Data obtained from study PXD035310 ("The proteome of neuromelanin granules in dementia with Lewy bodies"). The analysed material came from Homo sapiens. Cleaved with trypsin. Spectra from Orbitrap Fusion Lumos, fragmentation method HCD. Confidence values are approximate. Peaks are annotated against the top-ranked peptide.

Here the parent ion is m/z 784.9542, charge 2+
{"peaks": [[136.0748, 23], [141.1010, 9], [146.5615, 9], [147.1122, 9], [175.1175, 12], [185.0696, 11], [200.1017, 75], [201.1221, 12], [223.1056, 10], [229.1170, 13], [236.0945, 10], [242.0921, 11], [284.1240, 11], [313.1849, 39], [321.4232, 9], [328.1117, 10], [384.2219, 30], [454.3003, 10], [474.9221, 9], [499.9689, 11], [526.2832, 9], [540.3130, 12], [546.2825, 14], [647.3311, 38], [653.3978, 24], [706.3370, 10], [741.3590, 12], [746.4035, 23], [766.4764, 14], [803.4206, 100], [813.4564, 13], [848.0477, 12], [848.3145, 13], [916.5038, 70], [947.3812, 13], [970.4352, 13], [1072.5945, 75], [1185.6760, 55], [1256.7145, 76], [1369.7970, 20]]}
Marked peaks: y1 +K = 147.1122 | y5 = 546.2825 | y6 +T = 647.3311 | y7 +V = 746.4035 | y8 +G = 803.4206 | y9 +L = 916.5038 | y10 +K(+27.99) = 1072.5945 | y11 +L = 1185.6760 | y12 +A = 1256.7145 | y13 +I = 1369.7970 | b2 +AQ = 200.1017 | b3 +I = 313.1849 | b4 +A = 384.2219 | b6 +LK(+27.99) = 653.3978 | b7 +L = 766.4764 | int(VT) = 201.1221 | int(IALK(+27.99)) = 454.3003
Peptide call: AQIALK(+27.99)LGVTANDVK (confidence 90%)
Calculated monoisotopic mass: 1567.8934 Da | Protein: Malate dehydrogenase, cytoplasmic (MDH1, P40925) | Location: 165-179 | Organism: Homo sapiens | Precursor neutral mass: 1567.894 Da